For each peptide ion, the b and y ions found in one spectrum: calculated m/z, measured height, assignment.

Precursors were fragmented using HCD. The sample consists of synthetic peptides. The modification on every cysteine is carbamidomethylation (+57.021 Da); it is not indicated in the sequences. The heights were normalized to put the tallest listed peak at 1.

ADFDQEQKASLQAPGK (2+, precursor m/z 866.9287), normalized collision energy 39
1. 147.1128 ... 0.190 [y1+]
2. 187.0713 ... 0.100 [b2+]
3. 204.1343 ... 0.470 [y2+]
4. 301.1870 ... 1.000 [y3+]
5. 334.1397 ... 0.050 [b3+]
6. 372.2242 ... 0.210 [y4+]
7. 449.1667 ... 0.090 [b4+]
8. 500.2827 ... 0.020 [y5+]
9. 577.2253 ... 0.050 [b5+]
10. 613.3668 ... 0.020 [y6+]
11. 700.3988 ... 0.030 [y7+]
12. 706.2679 ... 0.070 [b6+]
13. 771.4359 ... 0.050 [y8+]
14. 834.3264 ... 0.030 [b7+]
15. 899.5309 ... 0.020 [y9+]
16. 962.4214 ... 0.010 [b8+]
17. 1033.4585 ... 0.040 [b9+]
18. 1120.4906 ... 0.030 [b10+]

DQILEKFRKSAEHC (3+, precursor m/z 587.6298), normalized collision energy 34
1. 179.0485 ... 0.470 [y1+]
2. 244.0928 ... 1.000 [b2+]
3. 316.1074 ... 0.230 [y2+]
4. 357.1768 ... 0.120 [b3+]
5. 444.2112 ... 0.020 [y7++]
6. 445.1500 ... 0.020 [y3+]
7. 470.2609 ... 0.020 [b4+]
8. 516.1871 ... 0.020 [y4+]
9. 517.7454 ... 0.040 [y8++]
10. 581.7929 ... 0.130 [y9++]
11. 603.2191 ... 0.020 [y5+]
12. 623.3511 ... 0.030 [b10++]
13. 646.3142 ... 0.170 [y10++]
14. 702.8563 ... 0.380 [y11++]
15. 731.3141 ... 0.020 [y6+]
16. 759.3983 ... 0.250 [y12++]
17. 791.9205 ... 0.030 [b13++]
18. 1034.4836 ... 0.010 [y8+]

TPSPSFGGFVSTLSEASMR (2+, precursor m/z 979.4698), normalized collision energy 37
1. 175.1190 ... 0.220 [y1+]
2. 199.1077 ... 0.390 [b2+]
3. 286.1397 ... 0.130 [b3+]
4. 306.1594 ... 0.030 [y2+]
5. 383.1925 ... 0.030 [b4+]
6. 393.1915 ... 0.090 [y3+]
7. 464.2286 ... 0.300 [y4+]
8. 470.2245 ... 0.050 [b5+]
9. 593.2712 ... 0.140 [y5+]
10. 674.3144 ... 0.040 [b7+]
11. 680.3032 ... 0.290 [y6+]
12. 793.3873 ... 0.180 [y7+]
13. 836.9036 ... 0.100 [y16++]
14. 894.4349 ... 0.230 [y8+]
15. 981.4670 ... 0.800 [y9+]
16. 1080.5354 ... 0.530 [y10+]
17. 1227.6038 ... 0.200 [y11+]
18. 1284.6252 ... 0.400 [y12+]
19. 1341.6467 ... 1.000 [y13+]
20. 1488.7151 ... 0.320 [y14+]
21. 1575.7472 ... 0.320 [y15+]
22. 1672.7999 ... 0.320 [y16+]
23. 1759.8319 ... 0.260 [y17+]

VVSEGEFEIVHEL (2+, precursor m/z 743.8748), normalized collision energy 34
1. 132.1019 ... 0.010 [y1+]
2. 199.1441 ... 0.660 [b2+]
3. 261.1445 ... 0.030 [y2+]
4. 286.1761 ... 0.130 [b3+]
5. 398.2034 ... 1.000 [y3+]
6. 415.2187 ... 0.010 [b4+]
7. 497.2718 ... 0.310 [y4+]
8. 610.3559 ... 0.140 [y5+]
9. 739.3985 ... 0.110 [y6+]
10. 886.4669 ... 0.140 [y7+]
11. 1015.5095 ... 0.030 [y8+]
12. 1072.5310 ... 0.190 [y9+]
13. 1201.5735 ... 0.040 [y10+]
14. 1288.6056 ... 0.270 [y11+]
15. 1387.6740 ... 0.020 [y12+]

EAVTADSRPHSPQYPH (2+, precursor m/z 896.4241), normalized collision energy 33
1. 156.0768 ... 0.390 [y1+]
2. 201.0870 ... 0.140 [b2+]
3. 253.1295 ... 1.000 [y2+]
4. 300.1554 ... 0.050 [b3+]
5. 401.2031 ... 0.030 [b4+]
6. 416.1928 ... 0.140 [y3+]
7. 544.2514 ... 0.020 [y4+]
8. 576.2756 ... 0.050 [b11++]
9. 587.2672 ... 0.020 [b6+]
10. 603.2941 ... 0.120 [y10++]
11. 641.3042 ... 0.170 [y5+]
12. 688.8313 ... 0.210 [b13++]
13. 728.3362 ... 0.050 [y6+]
14. 746.8500 ... 0.050 [y13++]
15. 770.3630 ... 0.120 [b14++]
16. 796.3842 ... 0.040 [y14++]
17. 818.8893 ... 0.040 [b15++]
18. 830.4003 ... 0.120 [b8+]
19. 831.9028 ... 0.030 [y15++]
20. 865.3951 ... 0.020 [y7+]
21. 962.4479 ... 0.080 [y8+]
22. 1064.5120 ... 0.110 [b10+]
23. 1151.5439 ... 0.190 [b11+]
24. 1205.5811 ... 0.070 [y10+]
25. 1320.6080 ... 0.040 [y11+]
26. 1376.6553 ... 0.110 [b13+]
27. 1391.6451 ... 0.040 [y12+]
28. 1492.6927 ... 0.080 [y13+]
29. 1539.7186 ... 0.270 [b14+]

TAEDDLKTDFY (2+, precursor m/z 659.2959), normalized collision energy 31
1. 173.0921 ... 1.000 [b2+]
2. 182.0812 ... 0.530 [y1+]
3. 302.1347 ... 0.130 [b3+]
4. 329.1496 ... 0.200 [y2+]
5. 417.1616 ... 0.040 [b4+]
6. 495.2247 ... 0.040 [b9++]
7. 532.1885 ... 0.070 [b5+]
8. 673.3192 ... 0.290 [y5+]
9. 786.4033 ... 0.170 [y6+]
10. 901.4302 ... 0.150 [y7+]
11. 989.4422 ... 0.190 [b9+]
12. 1016.4571 ... 0.180 [y8+]
13. 1136.5106 ... 0.070 [b10+]
14. 1145.4998 ... 0.280 [y9+]
15. 1216.5369 ... 0.040 [y10+]

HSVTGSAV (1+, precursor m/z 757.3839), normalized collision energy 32
1. 225.0982 ... 1.000 [b2+]
2. 324.1666 ... 0.550 [b3+]
3. 425.2143 ... 0.200 [b4+]
4. 434.2245 ... 0.100 [y5+]
5. 482.2358 ... 0.170 [b5+]
6. 533.2930 ... 0.080 [y6+]
7. 569.2678 ... 0.250 [b6+]
8. 640.3049 ... 0.190 [b7+]

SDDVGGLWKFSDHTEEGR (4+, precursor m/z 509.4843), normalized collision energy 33
1. 175.1190 ... 0.190 [y1+]
2. 203.0663 ... 0.590 [b2+]
3. 232.1404 ... 0.250 [y2+]
4. 318.0932 ... 0.470 [b3+]
5. 361.1830 ... 0.180 [y3+]
6. 364.6697 ... 0.190 [y6++]
7. 422.1832 ... 0.070 [y7++]
8. 464.5495 ... 0.100 [y11+++]
9. 465.6992 ... 0.090 [y8++]
10. 490.2256 ... 0.300 [y4+]
11. 502.2442 ... 0.050 [y12+++]
12. 521.2513 ... 0.090 [y13+++]
13. 539.2334 ... 0.370 [y9++]
14. 540.2585 ... 0.970 [y14+++]
15. 573.2812 ... 0.310 [y15+++]
16. 591.2733 ... 0.610 [y5+]
17. 603.2809 ... 0.510 [y10++]
18. 611.6236 ... 0.300 [y16+++]
19. 644.2886 ... 0.100 [b7+]
20. 649.9659 ... 0.140 [y17+++]
21. 696.3206 ... 0.520 [y11++]
22. 728.3322 ... 0.300 [y6+]
23. 752.8626 ... 0.090 [y12++]
24. 781.3734 ... 0.190 [y13++]
25. 809.8840 ... 1.000 [y14++]
26. 843.3591 ... 0.120 [y7+]
27. 859.4183 ... 0.040 [y15++]
28. 930.3912 ... 0.270 [y8+]
29. 1077.4596 ... 0.510 [y9+]
30. 1205.5546 ... 0.110 [y10+]

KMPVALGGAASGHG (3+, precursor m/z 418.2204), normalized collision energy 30
1. 213.0982 ... 0.320 [y2+]
2. 214.5981 ... 0.040 [y5++]
3. 250.1166 ... 0.090 [y6++]
4. 260.1427 ... 0.020 [b2+]
5. 264.1541 ... 0.020 [b5++]
6. 270.1197 ... 0.250 [y3+]
7. 278.6273 ... 0.050 [y7++]
8. 307.1381 ... 0.030 [y8++]
9. 320.6962 ... 0.060 [b6++]
10. 349.2069 ... 0.070 [b7++]
11. 357.1517 ... 0.550 [y4+]
12. 363.6801 ... 0.030 [y9++]
13. 377.7177 ... 0.030 [b8++]
14. 399.1987 ... 0.110 [y10++]
15. 413.2362 ... 0.010 [b9++]
16. 428.1888 ... 0.800 [y5+]
17. 456.2639 ... 0.140 [b4+]
18. 499.2259 ... 0.210 [y6+]
19. 527.3010 ... 1.000 [b5+]
20. 556.2474 ... 0.320 [y7+]
21. 562.7795 ... 0.010 [y13++]
22. 613.2689 ... 0.880 [y8+]
23. 640.3851 ... 0.100 [b6+]
24. 697.4066 ... 0.050 [b7+]
25. 726.3529 ... 0.050 [y9+]
26. 754.4280 ... 0.170 [b8+]
27. 797.3900 ... 0.020 [y10+]
28. 825.4651 ... 0.050 [b9+]

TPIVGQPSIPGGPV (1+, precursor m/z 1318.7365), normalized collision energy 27
1. 215.1390 ... 0.050 [y2+]
2. 312.1918 ... 0.100 [b3+]
3. 411.2602 ... 0.150 [b4+]
4. 426.2347 ... 0.890 [y5+]
5. 468.2816 ... 0.060 [b5+]
6. 539.3188 ... 0.070 [y6+]
7. 596.3402 ... 0.640 [b6+]
8. 693.3930 ... 0.080 [b7+]
9. 723.4036 ... 0.760 [y8+]
10. 780.4250 ... 0.180 [b8+]
11. 893.5091 ... 1.000 [b9+]

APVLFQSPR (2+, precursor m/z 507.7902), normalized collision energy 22
1. 169.0972 ... 0.340 [b2+]
2. 175.1190 ... 0.010 [y1+]
3. 268.1656 ... 0.450 [b3+]
4. 272.1717 ... 0.070 [y2+]
5. 317.6690 ... 0.020 [y5++]
6. 359.2037 ... 0.210 [y3+]
7. 374.2110 ... 0.020 [y6++]
8. 381.2496 ... 0.360 [b4+]
9. 423.7452 ... 0.140 [y7++]
10. 472.2716 ... 1.000 [y8++]
11. 487.2623 ... 0.340 [y4+]
12. 528.3181 ... 0.140 [b5+]
13. 634.3307 ... 0.870 [y5+]
14. 656.3766 ... 0.100 [b6+]
15. 743.4086 ... 0.030 [b7+]
16. 747.4148 ... 0.740 [y6+]
17. 846.4832 ... 0.410 [y7+]
18. 943.5359 ... 0.020 [y8+]

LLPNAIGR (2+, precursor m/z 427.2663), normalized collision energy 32
1. 175.1190 ... 0.050 [y1+]
2. 227.1754 ... 0.080 [b2+]
3. 232.1404 ... 0.110 [y2+]
4. 314.1823 ... 0.510 [y6++]
5. 345.2245 ... 0.090 [y3+]
6. 370.7243 ... 0.010 [y7++]
7. 416.2616 ... 0.270 [y4+]
8. 530.3045 ... 0.490 [y5+]
9. 627.3573 ... 1.000 [y6+]